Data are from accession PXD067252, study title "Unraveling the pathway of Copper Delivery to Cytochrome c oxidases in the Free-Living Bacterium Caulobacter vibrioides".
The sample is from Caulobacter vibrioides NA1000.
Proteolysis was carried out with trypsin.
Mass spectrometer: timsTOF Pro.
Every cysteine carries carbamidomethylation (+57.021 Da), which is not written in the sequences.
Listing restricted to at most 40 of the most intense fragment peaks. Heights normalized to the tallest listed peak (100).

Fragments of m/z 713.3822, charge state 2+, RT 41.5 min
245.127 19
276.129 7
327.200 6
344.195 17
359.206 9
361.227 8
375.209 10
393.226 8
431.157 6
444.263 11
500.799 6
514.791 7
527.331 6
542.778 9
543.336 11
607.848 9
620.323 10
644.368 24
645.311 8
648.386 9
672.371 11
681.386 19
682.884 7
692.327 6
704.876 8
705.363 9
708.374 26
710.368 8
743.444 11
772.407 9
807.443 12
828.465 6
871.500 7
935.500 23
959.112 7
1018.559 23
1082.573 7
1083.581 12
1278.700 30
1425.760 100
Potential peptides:
1. FPVFQVTAITM[Oxidation]R (confidence 0.99)
Mods: oxidation on M11 | Elemental formula: C66H104N16O17S | Calculated mass: 1424.7486 Da | Mass error: +0.9 ppm | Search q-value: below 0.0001 | Precursor neutral mass: 1424.750 Da | Order not fixed by the main ion series: T7-R12
Labelled peaks:
245.127 19 b(2)
276.129 7 unassigned
327.200 6 unassigned
344.195 17 b(3)
359.206 9 y(3)-64
361.227 8 unassigned
375.209 10 unassigned
393.226 8 unassigned
431.157 6 unassigned
444.263 11 unassigned
500.799 6 unassigned
514.791 7 unassigned
527.331 6 unassigned
542.778 9 unassigned
543.336 11 unassigned
607.848 9 unassigned
620.323 10 unassigned
644.368 24 unassigned
645.311 8 unassigned
648.386 9 unassigned
672.371 11 internal PVFQVT
681.386 19 precursor-64(2+)
682.884 7 unassigned
692.327 6 unassigned
704.876 8 precursor-17(2+)
705.363 9 unassigned
708.374 26 y(6)
710.368 8 unassigned
743.444 11 y(7)-64
772.407 9 unassigned
807.443 12 y(7)
828.465 6 unassigned
871.500 7 y(8)-64
935.500 23 y(8)
959.112 7 unassigned
1018.559 23 unassigned
1082.573 7 y(9)
1083.581 12 unassigned
1278.700 30 y(11)
1425.760 100 precursor